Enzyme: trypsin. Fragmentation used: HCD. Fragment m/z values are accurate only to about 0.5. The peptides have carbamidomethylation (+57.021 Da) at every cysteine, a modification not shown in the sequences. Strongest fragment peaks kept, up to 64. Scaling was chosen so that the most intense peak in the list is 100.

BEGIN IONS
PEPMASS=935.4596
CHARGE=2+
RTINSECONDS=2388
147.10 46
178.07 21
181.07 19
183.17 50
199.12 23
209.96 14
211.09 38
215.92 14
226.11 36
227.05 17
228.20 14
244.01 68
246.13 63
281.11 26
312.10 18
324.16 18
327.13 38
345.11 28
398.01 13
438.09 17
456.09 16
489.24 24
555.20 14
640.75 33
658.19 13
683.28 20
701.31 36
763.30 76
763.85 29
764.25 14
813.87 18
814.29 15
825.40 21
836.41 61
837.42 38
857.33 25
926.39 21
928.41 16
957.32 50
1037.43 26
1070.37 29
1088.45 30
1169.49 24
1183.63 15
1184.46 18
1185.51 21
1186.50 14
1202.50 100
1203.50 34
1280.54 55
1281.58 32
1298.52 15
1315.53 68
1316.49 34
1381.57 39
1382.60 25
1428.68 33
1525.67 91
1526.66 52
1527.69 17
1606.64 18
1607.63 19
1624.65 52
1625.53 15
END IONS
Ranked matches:
  ENTPLLNCARPDQDVK (prob. 99%)
Modified residues: only the fixed ones
Formula: C77H128N24O28S
Explained intensity: 63%
Cleavages seen: 12 of 15
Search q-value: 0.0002
Precursor neutral mass: 1868.905 Da
Order not fixed by the main ion series: E1-N2, P11-D12, Q13-D14
Ions assigned: 147.10 [y1], 215.92 [a2], 226.11 [b2-H2O], 244.01 [b2], 246.13 [y2], 327.13 [b3-H2O], 345.11 [b3], 489.24 [y4], 555.20 [b5], 658.19 [y11 2+], 683.28 [y6-H2O], 701.31 [y6], 763.30 [y13 2+], 813.87 [y14 2+], 857.33 [y7], 926.39 [precursor-H2O 2+], 928.41 [y8], 1070.37 [y9-H2O], 1088.45 [y9], 1169.49 [b10], 1184.46 [y10-H2O], 1185.51 [y10-NH3], 1186.50 [y10-NH3 13C], 1202.50 [y10], 1203.50 [y10 13C], 1298.52 [y11-NH3], 1315.53 [y11], 1316.49 [y11 13C], 1381.57 [b12], 1382.60 [b12 13C], 1428.68 [y12], 1525.67 [y13], 1526.66 [y13 13C], 1606.64 [b14-H2O], 1624.65 [b14], 1625.53 [b14 13C]